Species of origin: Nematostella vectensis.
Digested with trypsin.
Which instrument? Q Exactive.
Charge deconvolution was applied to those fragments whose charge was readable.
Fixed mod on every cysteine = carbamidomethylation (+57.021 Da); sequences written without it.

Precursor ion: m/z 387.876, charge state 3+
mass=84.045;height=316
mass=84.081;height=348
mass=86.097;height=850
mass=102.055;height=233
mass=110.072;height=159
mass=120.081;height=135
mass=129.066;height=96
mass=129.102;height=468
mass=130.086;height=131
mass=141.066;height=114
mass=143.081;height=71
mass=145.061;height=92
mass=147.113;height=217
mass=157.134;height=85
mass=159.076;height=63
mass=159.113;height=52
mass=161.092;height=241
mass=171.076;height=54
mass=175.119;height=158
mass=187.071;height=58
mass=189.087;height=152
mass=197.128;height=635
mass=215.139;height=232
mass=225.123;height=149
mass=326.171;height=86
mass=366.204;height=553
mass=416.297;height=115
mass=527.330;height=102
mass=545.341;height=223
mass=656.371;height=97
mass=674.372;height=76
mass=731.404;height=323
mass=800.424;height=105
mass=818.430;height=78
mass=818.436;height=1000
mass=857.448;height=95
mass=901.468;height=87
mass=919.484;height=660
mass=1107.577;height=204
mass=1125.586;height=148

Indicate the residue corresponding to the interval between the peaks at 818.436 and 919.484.
The spacing comes out at 101.048. That corresponds to threonine (T), residue mass 101.048.

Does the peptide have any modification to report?
No, none.

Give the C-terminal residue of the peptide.
Residue: lysine (K).

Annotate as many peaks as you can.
[(818.436, "y7"), (86.097, "imm L/I"), (919.484, "y8"), (366.204, "y6++"), (129.102, "y1-H2O"), (84.081, "imm K-NH3"), (731.404, "y6"), (84.045, "imm E-H2O"), (161.092, "int TS-CO"), (102.055, "a1"), (215.139, "a2"), (545.341, "y4"), (147.113, "y1"), (189.087, "int TS"), (225.123, "b2-H2O"), (130.086, "y1-NH3"), (416.297, "y3"), (800.424, "y7-H2O"), (527.330, "y4-H2O"), (656.371, "y5-H2O"), (145.061, "int SG"), (901.468, "y8-H2O"), (326.171, "b3-H2O"), (159.076, "int GE-CO"), (187.071, "int GE"), (171.076, "int TS-H2O")]

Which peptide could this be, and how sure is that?
#1 ELTSGEELRK (99%)

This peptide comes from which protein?
Thioredoxin domain-containing protein (NEMVEDRAFT_v1g242699, A7S406), residues 133 to 142.